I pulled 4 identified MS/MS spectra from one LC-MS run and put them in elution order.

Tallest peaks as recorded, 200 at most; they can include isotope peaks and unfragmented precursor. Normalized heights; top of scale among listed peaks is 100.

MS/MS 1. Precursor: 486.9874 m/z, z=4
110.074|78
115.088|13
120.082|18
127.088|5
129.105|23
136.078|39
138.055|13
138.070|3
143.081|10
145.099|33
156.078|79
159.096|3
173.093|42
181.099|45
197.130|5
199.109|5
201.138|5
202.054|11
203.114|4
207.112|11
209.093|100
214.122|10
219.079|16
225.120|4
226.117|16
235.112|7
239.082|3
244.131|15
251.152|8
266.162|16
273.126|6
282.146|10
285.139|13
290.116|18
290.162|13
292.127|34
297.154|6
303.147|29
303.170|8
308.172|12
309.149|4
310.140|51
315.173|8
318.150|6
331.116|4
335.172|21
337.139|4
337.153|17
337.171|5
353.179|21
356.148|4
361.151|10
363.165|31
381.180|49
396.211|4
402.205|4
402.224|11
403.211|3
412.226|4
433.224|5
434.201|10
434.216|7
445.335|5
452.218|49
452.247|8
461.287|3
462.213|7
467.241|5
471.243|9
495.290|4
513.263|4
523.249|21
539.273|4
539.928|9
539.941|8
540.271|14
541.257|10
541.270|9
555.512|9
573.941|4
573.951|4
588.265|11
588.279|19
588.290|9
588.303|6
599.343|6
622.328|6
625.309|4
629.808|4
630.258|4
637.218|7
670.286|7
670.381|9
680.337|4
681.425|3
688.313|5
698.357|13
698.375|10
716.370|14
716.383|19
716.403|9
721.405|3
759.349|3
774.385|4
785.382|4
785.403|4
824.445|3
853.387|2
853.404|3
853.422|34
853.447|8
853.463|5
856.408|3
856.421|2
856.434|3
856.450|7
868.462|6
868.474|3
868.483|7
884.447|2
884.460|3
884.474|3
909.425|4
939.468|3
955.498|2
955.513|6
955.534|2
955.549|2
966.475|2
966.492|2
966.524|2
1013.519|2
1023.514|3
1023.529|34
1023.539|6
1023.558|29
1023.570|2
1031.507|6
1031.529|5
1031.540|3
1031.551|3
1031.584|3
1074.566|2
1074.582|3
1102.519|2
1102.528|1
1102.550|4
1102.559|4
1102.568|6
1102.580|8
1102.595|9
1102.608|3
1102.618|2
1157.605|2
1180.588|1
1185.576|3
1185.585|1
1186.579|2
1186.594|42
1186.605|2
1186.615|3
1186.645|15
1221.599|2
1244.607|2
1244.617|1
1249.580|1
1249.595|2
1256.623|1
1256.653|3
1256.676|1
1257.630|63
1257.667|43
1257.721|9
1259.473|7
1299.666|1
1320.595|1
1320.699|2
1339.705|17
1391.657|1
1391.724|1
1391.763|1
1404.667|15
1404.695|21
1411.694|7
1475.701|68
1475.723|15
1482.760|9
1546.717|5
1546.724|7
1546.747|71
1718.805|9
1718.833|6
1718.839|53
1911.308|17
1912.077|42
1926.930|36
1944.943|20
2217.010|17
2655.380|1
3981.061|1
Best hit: EPTAAAM(ox)AYGLHKADVFH
Certainty: firm, 99%
Molecular formula: C87H129N23O26S; Precursor mass error: +0.3 ppm; Bond coverage: 15 of 17; Observed mass: 1943.920 Da; Residues whose order the peaks leave open: E1-P2, A14-D15
Ion assignments: 209.09 b2-H2O; 156.08 y1; 110.07 Imm-H; 1546.75 y14; 1475.70 y13; 1257.63 y11; 310.14 b3-H2O; 381.18 b4-H2O; 452.22 b5-H2O; 173.09 int(TA); 1186.59 y10; 136.08 Imm-Y; 853.42 y7; 292.13 int(AYG); 303.15 y2; 523.25 b6-H2O; 588.28 y5; 290.12 int(AAM(ox)); 120.08 Imm-F; 266.16 int(HK); 219.08 int(AM(ox)); 1404.67 y12; 716.37 y6; 698.36 y6-H2O; 308.17 int(GLH); 143.08 int(AA); 541.26 b6; 361.15 int(AAAM(ox)); 539.93 y15³⁺; 1411.69 b14-NH3; 670.29 b7-H2O; 1718.83 y16; 1023.54 y9; 199.11 a2; 402.21 y3; 396.21 y10³⁺; 513.26 a6; 966.52 y8

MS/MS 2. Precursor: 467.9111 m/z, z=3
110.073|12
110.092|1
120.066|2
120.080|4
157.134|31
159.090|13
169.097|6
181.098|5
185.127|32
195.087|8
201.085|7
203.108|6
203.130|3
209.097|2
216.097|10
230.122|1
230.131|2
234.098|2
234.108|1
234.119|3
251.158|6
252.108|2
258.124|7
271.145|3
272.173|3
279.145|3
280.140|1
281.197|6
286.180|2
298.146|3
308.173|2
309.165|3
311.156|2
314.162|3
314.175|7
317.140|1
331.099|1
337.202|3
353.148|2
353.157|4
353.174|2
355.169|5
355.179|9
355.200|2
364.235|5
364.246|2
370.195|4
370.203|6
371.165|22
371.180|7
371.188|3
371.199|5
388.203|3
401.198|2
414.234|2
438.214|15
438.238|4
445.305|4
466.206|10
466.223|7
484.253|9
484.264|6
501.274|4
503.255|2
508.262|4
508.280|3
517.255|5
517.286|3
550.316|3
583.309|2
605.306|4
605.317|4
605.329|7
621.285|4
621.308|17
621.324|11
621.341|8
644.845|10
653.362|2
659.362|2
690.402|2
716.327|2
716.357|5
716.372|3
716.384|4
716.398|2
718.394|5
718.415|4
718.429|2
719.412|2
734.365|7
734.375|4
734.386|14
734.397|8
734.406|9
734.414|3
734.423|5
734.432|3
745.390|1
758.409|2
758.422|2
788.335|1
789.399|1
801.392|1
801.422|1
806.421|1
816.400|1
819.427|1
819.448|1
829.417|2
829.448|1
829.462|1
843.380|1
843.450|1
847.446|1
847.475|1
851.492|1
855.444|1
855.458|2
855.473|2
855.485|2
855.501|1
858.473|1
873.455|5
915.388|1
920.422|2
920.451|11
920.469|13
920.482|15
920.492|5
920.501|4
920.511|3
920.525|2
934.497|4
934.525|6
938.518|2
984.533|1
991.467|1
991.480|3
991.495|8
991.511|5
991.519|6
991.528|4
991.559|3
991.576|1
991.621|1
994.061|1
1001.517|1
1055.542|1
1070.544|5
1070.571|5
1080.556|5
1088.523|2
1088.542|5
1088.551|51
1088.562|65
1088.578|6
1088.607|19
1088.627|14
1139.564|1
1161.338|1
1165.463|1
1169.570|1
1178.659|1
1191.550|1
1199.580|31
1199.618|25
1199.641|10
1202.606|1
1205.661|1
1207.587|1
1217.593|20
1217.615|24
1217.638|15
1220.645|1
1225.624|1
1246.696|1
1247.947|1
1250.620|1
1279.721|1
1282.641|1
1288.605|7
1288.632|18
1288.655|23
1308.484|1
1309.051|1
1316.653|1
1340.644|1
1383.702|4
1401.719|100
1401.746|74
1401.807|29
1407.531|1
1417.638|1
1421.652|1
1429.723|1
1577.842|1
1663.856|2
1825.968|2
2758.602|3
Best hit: LAEPAWLHIHGGT
Certainty: firm, 99%
Molecular formula: C65H96N18O17; Precursor mass error: -6.1 ppm; Bond coverage: 12 of 12; Observed mass: 1400.711 Da; Residues whose order the peaks leave open: none
Ion assignments: 1401.72 p; 1088.56 y10; 185.13 b2; 1199.58 y11-H2O; 157.13 a2; 1217.62 y11; 371.17 y4; 1288.63 y12; 621.31 y6; 920.47 y8; 159.09 Imm-W; 110.07 Imm-H; 216.10 y3-H2O; 355.18 int(PAW); 484.25 y5; 734.40 y7; 314.18 b3; 364.24 int(LHI); 991.51 y9; 1070.54 y10-H2O; 353.16 y4-H2O; 508.26 int(AWLH); 605.32 int(PAWLH); 716.38 y7-H2O; 550.32 int(WLHI); 286.18 a3; 252.11 int(HGG); 120.07 y1; 311.16 y6²⁺; 308.17 int(IHG); 234.11 y3; 1225.62 b11

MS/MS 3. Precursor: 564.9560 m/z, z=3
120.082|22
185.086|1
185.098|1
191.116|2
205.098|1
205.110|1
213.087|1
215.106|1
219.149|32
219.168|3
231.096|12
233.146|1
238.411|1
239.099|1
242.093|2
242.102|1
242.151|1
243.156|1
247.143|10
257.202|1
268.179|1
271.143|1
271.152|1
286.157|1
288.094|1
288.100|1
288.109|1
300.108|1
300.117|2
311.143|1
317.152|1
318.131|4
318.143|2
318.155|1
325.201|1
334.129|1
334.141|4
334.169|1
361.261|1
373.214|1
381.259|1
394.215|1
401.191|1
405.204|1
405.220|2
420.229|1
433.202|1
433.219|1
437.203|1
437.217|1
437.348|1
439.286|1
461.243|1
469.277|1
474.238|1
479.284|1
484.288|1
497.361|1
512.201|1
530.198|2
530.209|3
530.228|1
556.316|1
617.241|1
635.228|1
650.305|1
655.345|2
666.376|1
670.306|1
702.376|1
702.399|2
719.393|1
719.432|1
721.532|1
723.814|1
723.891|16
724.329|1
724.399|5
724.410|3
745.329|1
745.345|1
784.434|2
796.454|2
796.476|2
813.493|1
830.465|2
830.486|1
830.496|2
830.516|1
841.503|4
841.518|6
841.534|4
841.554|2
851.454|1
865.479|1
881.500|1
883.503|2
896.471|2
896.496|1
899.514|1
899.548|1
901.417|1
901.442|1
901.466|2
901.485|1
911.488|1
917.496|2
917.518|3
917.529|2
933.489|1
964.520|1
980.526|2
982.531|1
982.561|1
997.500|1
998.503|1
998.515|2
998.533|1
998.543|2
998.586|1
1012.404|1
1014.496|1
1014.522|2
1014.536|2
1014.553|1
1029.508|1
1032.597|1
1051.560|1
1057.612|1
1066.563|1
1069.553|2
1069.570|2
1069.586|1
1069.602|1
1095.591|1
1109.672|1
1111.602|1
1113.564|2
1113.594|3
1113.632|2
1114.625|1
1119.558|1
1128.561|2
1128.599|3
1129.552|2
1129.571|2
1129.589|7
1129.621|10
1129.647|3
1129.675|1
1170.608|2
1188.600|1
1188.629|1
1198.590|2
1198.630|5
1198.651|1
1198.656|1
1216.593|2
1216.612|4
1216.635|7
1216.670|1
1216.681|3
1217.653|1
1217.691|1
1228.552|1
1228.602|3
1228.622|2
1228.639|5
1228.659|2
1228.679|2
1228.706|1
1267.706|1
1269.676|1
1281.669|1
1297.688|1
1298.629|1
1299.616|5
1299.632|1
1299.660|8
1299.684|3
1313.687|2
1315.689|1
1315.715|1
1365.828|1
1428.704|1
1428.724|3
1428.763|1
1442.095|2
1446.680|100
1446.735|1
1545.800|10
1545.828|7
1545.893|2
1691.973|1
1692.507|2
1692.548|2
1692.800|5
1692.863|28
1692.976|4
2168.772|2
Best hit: FVFADVIRKSPDSPD
Certainty: firm, 99%
Molecular formula: C77H117N19O24; Precursor mass error: -3.4 ppm; Bond coverage: 12 of 14; Observed mass: 1691.846 Da; Residues whose order the peaks leave open: P11-D12, P14-D15
Ion assignments: 219.15 a2; 1692.86 p; 120.08 Imm-F; 231.10 y2; 247.14 b2; 1545.80 y14; 1299.66 y12; 334.14 int(FAD); 318.13 y3; 530.21 y5; 1113.59 y10; 1228.62 y11; 300.12 y3-H2O; 1014.52 y9; 1428.70 y13-H2O; 617.24 y6; 213.09 y2-H2O; 1095.59 y10-H2O; 997.50 y9-NH3; 901.44 y8; 745.35 y7; 394.22 b3; 512.20 y5-H2O; 497.36 int(VIRK); 484.29 int(DVIR); 1446.74 y13

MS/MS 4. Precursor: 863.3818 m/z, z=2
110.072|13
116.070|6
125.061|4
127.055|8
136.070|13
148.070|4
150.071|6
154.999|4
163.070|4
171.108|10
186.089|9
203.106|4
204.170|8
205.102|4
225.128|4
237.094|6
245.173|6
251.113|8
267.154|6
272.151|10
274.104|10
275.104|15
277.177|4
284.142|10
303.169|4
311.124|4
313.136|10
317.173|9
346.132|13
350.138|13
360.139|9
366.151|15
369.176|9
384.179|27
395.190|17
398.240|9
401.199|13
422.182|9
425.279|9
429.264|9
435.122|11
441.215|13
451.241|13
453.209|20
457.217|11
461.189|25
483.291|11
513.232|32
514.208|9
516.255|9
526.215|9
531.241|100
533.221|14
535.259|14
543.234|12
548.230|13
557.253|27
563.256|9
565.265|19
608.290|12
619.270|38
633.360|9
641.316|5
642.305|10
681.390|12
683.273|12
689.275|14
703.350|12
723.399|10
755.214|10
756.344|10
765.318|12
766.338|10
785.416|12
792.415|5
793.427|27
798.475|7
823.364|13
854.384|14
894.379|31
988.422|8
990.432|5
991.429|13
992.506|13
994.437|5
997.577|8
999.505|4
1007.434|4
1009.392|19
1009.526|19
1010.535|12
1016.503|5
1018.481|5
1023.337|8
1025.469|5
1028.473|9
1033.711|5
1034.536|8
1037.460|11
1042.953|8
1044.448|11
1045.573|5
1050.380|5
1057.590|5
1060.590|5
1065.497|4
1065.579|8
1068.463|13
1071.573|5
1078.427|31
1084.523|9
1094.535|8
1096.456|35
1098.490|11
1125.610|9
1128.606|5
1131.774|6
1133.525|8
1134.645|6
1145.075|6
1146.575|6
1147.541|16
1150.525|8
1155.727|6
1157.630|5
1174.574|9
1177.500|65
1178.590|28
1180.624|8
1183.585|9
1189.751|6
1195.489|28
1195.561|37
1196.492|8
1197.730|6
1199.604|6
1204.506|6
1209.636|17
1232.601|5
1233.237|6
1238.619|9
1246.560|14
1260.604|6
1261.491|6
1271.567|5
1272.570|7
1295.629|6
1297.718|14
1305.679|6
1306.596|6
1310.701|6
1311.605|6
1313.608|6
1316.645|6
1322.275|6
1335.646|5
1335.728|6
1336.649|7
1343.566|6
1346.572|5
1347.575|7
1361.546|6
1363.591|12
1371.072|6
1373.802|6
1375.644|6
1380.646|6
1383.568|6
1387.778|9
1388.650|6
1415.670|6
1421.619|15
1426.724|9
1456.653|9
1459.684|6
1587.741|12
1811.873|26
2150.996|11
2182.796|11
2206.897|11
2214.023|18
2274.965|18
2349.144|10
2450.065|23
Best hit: (pyro)-QPWHSFGADSVPANTE
Certainty: good, 90%
Molecular formula: C77H104N20O26; Precursor mass error: +3.5 ppm; Bond coverage: 7 of 15; Observed mass: 1724.749 Da; Residues whose order the peaks leave open: Q1-S5, D9-S10, P12-A13, N14-E16
Ion assignments: 531.24 y5; 1177.50 b11-H2O; 619.27 b5; 1096.46 b10; 513.23 y5-H2O; 1078.43 b10-H2O; 894.38 b8; 854.38 p-H2O²⁺; 991.43 b9-H2O; 346.13 y3-NH3; 1068.46 a10; 823.36 b7; 110.07 Imm-H; 1363.59 b13; 766.34 b6; 274.10 int(ADS); 514.21 y5-NH3; 1347.58 b13-NH3 13C; 1313.61 y13-H2O; 1346.57 b13-NH3

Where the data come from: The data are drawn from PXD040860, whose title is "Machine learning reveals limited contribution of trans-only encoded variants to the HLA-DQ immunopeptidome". The sample material stems from Homo sapiens. Conditions of this sample: run type: fraction series; strain: IHW09072; material: HLA-homozygous B lymphoblastoid cells; medium: RPMI with 15% fetal bovine serum and sodium pyruvate; extract: HLA-DQ-bound peptides (SPVL3 antibody affinity eluate); fraction: RP-HPLC fraction 22. No protease step here; the peptides were measured undigested. The spectra were recorded on TripleTOF 5600.